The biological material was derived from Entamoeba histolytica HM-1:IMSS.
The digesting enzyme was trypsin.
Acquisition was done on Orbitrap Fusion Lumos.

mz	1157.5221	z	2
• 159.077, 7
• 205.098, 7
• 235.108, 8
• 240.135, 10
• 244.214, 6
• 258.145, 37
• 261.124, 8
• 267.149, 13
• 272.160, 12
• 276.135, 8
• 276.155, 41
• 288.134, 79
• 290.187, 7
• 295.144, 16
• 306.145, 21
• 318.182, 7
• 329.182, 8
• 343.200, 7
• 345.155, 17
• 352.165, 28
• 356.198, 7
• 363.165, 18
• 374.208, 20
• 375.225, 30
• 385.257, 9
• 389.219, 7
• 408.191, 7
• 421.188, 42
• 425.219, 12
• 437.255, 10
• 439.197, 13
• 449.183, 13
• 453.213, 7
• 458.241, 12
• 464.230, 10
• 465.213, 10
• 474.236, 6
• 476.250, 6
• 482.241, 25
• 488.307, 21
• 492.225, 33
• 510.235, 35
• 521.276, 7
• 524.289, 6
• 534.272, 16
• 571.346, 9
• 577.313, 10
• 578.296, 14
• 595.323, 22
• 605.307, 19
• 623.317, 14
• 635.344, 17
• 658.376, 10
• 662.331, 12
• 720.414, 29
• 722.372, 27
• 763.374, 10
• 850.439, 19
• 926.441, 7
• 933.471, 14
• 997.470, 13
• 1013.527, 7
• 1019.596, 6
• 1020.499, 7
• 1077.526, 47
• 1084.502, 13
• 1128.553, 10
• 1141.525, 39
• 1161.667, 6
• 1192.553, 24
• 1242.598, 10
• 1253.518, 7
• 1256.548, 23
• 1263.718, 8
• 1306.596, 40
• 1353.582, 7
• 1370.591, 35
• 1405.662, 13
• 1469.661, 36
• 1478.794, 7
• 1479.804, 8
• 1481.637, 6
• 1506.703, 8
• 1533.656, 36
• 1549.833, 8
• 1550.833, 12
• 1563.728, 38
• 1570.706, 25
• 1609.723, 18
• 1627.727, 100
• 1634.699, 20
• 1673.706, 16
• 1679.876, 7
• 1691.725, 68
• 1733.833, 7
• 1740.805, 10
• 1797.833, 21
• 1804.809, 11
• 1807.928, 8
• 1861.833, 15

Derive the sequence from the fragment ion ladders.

Precursor (2+) at m/z 1157.5221: neutral mass 2313.030 Da.

y series, C-terminal end first, starting from the mass of water plus a proton (19.018):
y2 276.155: +257.137 = a gap that may be E + K, or R + T (this step gives no order)
y3 375.225: +99.070 = V
y4 488.307: +113.082 = L/I
y5 635.344: +147.037 = M(+15.99)
y6 722.372: +87.028 = S
y7 850.439: +128.067 = Q
y8 997.470: +147.031 = M(+15.99)
y9 1084.502: +87.032 = S
y10 1141.525: +57.023 = G
y11 1256.548: +115.023 = D
y12 1370.591: +114.043 = N
y13 1533.656: +163.065 = Y
y14 1634.699: +101.043 = T
y15 1691.725: +57.026 = G
y16 1804.809: +113.084 = L/I
y17 1861.833: +57.024 = G
From the last y ion to the whole peptide (MH+): 452.20 = a stretch that the mass alone does not identify

Starting from a proton (1.007), the b series reads from the N-terminus:
b2 159.077: +158.070 = a gap that may be A + S, or G + T (this step gives no order)
b3 306.145: +147.068 = F
b4 453.213: +147.068 = F
b5 510.235: +57.022 = G
b6 623.317: +113.082 = L/I

So far the sequence reads (158.070 Da)FFGLGTYNDGSM(+15.99)QSM(+15.99)LV(257.137 Da), with masses in place of the unread parts. Each L may be isoleucine.

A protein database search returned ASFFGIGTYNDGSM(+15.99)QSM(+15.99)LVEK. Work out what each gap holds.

158.070 = AS (calculated 158.069)
257.137 = EK (calculated 257.138)
The peptide's calculated mass is 2313.029 Da.

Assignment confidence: 0.99
Interpreted peaks: 159.077 b2, 205.098 internal FG, 235.108 internal SF, 258.145 y2-H2O, 261.124 internal M(+15.99)L, 267.149 internal FF-CO, 272.160 internal IGT, 276.155 y2, 288.134 b3-H2O, 295.144 internal FF, 306.145 b3, 318.182 internal FGI, 329.182 internal GIGT, 352.165 internal FFG, 375.225 y3, 425.219 a4, 439.197 internal SFFG, 453.213 b4, 482.241 a5, 488.307 y4, 492.225 b5-H2O, 510.235 b5, 571.346 y5-CH4SO, 595.323 a6, 605.307 b6-H2O, 623.317 b6, 635.344 y5, 658.376 y6-CH4SO, 662.331 b7-H2O, 722.372 y6, 763.374 b8-H2O, 850.439 y7, 926.441 b9-H2O, 933.471 y8-CH4SO, 997.470 y8, 1020.499 y9-CH4SO, 1077.526 y10-CH4SO, 1084.502 y9, 1141.525 y10, 1192.553 y11-CH4SO, 1256.548 y11, 1306.596 y12-CH4SO, 1370.591 y12, 1469.661 y13-CH4SO, 1533.656 y13, 1570.706 y14-CH4SO, 1627.727 y15-CH4SO, 1634.699 y14, 1673.706 y15-H2O, 1691.725 y15, 1740.805 y16-CH4SO, 1797.833 y17-CH4SO, 1804.809 y16, 1861.833 y17